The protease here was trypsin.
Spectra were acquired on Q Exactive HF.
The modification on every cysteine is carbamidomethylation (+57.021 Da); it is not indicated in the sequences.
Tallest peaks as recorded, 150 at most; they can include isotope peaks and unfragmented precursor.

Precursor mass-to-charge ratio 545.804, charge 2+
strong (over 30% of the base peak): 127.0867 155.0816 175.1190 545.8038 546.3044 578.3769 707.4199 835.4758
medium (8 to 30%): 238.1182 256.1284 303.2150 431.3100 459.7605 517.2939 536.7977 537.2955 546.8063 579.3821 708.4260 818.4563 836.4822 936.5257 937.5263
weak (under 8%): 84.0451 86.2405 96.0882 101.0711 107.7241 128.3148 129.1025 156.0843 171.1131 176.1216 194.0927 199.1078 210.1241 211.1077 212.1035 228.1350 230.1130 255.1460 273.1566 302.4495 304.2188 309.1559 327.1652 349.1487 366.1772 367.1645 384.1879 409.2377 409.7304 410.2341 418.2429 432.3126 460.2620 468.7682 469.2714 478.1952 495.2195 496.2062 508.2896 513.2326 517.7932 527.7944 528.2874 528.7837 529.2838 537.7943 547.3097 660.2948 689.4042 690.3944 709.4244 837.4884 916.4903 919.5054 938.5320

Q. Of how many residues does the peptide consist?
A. 9 residues in total.

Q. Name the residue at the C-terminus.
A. The residue is arginine (R).

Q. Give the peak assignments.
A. immonium E-H2O = 84.0451, immonium Q = 101.0711, a2 = 127.0867, b2 = 155.0816, b2 M+1 = 156.0843, internal PT-CO = 171.1131, y1 = 175.1190, y1 M+1 = 176.1216, internal PT = 199.1078, internal TQ-H2O = 212.1035, a3 = 228.1350, internal TQ = 230.1130, b3-H2O = 238.1182, b3 = 256.1284, y2 = 303.2150, y2 M+1 = 304.2188, internal PTQ-H2O = 309.1559, internal PTQ = 327.1652, b4-H2O = 366.1772, b4-NH3 = 367.1645, b4 = 384.1879, y6-H2O²⁺ = 409.2377, y6-NH3²⁺ = 409.7304, y6-NH3²⁺ M+1 = 410.2341, y6²⁺ = 418.2429, y3 = 431.3100, y3 M+1 = 432.3126, y7-H2O²⁺ = 459.7605, y7-H2O²⁺ M+1 = 460.2620, y7²⁺ = 468.7682, y7²⁺ M+1 = 469.2714, b5-H2O = 495.2195, b5-NH3 = 496.2062, y8-H2O²⁺ = 508.2896, b5 = 513.2326, y8²⁺ = 517.2939, y8²⁺ M+1 = 517.7932, precursor-H2O²⁺ = 536.7977, precursor-NH3²⁺ = 537.2955, precursor-NH3²⁺ M+1 = 537.7943, precursor²⁺ = 545.8038, precursor²⁺ M+1 = 546.3044, precursor²⁺ M+2 = 546.8063, precursor²⁺ M+3 = 547.3097, y4 = 578.3769, y4 M+1 = 579.3821, b6 = 660.2948, y5-H2O = 689.4042, y5-NH3 = 690.3944, y5 = 707.4199, y5 M+1 = 708.4260, y5 M+2 = 709.4244, y6-NH3 = 818.4563, y6 = 835.4758, y6 M+1 = 836.4822, y6 M+2 = 837.4884, b8 = 916.4903, y7-NH3 = 919.5054, y7 = 936.5257, y7 M+1 = 937.5263, y7 M+2 = 938.5320

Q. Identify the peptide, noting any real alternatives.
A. GPTQEFKKR, probability 0.99

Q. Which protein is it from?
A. Alpha-2-macroglobulin (A2M, P01023), residues 109 to 117 (other genes whose proteins hold it: 1).

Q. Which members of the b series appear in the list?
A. b2, b3, b4, b5, b6 and b8.

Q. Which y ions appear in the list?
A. y1, y2, y3, y4, y5, y6, y7 and y8.

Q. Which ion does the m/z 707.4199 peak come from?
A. The signal at m/z 707.4199 corresponds to y5, namely the last 5 residues (EFKKR), charge 1+.